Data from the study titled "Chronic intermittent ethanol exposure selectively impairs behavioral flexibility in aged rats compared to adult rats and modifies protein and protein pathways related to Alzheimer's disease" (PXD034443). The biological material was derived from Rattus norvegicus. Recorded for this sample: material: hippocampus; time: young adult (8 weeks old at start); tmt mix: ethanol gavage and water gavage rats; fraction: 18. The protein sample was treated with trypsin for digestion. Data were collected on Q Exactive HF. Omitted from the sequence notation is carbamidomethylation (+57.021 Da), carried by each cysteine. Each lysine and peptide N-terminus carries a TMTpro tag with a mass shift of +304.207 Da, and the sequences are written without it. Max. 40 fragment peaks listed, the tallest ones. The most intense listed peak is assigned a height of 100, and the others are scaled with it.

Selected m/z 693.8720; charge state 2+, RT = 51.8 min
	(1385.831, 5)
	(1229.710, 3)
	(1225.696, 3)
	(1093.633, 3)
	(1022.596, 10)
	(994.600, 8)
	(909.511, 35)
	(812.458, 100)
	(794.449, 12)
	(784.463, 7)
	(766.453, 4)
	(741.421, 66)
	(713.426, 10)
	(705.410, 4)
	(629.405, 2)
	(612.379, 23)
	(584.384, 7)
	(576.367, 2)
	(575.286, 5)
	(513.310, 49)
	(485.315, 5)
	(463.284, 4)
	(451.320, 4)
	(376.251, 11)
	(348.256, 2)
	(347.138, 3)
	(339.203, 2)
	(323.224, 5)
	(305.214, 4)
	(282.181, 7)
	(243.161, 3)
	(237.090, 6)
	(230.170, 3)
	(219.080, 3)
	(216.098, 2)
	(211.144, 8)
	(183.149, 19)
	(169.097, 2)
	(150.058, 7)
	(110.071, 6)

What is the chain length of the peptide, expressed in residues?
Peptide length = 11 residues.

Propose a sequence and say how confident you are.
AHVEAPIAGSM
Match confidence: 99%

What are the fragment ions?
110.071 (immonium H), 150.058 (y1), 169.097 (AP internal), 183.149 (PI-CO internal), 211.144 (PI internal), 216.098 (AGS internal), 219.080 (y2-H2O), 237.090 (y2), 282.181 (API internal), 305.214 (whole tag), 339.203 (PIAG internal), 347.138 (y4-H2O), 348.256 (a1), 376.251 (b1), 485.315 (a2), 513.310 (b2), 575.286 (y6), 584.384 (a3), 612.379 (b3), 713.426 (a4), 741.421 (b4), 784.463 (a5), 794.449 (b5-H2O), 812.458 (b5), 909.511 (b6), 994.600 (a7), 1022.596 (b7), 1093.633 (b8)

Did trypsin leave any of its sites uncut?
Zero missed sites.

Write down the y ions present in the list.
y1, y2 and y6.

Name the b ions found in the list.
b1, b2, b3, b4, b5, b6, b7 and b8.